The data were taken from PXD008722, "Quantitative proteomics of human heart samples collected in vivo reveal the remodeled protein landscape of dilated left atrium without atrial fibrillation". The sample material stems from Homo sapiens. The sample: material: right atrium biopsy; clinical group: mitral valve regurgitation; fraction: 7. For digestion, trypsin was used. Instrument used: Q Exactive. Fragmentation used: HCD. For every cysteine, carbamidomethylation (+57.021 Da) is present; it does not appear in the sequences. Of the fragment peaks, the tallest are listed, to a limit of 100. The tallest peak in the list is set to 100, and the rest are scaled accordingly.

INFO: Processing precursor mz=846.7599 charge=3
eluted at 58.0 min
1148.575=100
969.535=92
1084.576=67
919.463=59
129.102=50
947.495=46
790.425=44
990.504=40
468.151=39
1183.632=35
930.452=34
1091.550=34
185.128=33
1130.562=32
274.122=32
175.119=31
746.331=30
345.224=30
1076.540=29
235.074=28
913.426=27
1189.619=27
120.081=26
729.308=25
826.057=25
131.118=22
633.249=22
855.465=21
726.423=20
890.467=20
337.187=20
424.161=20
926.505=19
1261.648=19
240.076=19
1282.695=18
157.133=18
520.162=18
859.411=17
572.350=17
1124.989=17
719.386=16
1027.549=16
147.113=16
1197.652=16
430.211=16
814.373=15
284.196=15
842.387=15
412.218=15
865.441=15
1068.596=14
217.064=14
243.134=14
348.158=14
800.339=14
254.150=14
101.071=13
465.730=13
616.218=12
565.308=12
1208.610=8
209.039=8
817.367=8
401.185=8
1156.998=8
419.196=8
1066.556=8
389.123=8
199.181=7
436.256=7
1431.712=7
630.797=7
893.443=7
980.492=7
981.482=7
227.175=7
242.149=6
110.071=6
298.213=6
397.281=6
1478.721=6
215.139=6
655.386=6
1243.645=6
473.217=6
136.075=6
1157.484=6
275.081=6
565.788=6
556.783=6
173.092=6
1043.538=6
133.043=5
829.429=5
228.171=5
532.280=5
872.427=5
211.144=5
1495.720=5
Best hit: ICNNMLLAISM(ox)IGTAEAM(ox)NLGIR (99%)
Monoisotopic mass: 2537.2474 Da
Matched intensity: 49%
Species: Homo sapiens
Stretches of unproven order: I1-C2, N3-M5, N19-L20, G21-I22
Annotated peaks: 1148.575: y11 | 1084.576: y11-64 | 919.463: y8 | 790.425: y7 | 990.504: y9 | 930.452: b8 | 1091.550: y10 | 1130.562: b10 | 274.122: b2 | 175.119: y1 | 746.331: b6 | 345.224: y3 | 913.426: b8-17 | 729.308: b6-17 | 633.249: b5 | 855.465: y8-64 | 726.423: y7-64 | 926.505: y9-64 | 1261.648: y12 | 520.162: int(CNNM) | 859.411: b7 | 572.350: y5 | 719.386: y6 | 1027.549: y10-64 | 1197.652: y12-64 | 284.196: int(LGI) | 842.387: b7-17 | 348.158: int(ISM(ox)) | 616.218: b5-17 | 419.196: int(AISM(ox)) | 389.123: int(CNN) | 298.213: int(LLA) | 655.386: y6-64 | 1243.645: y12-18 | 473.217: int(NNML) | 565.788: y11-18(2+) | 1043.538: b9 | 133.043: Imm-C(cam) | 1495.720: y14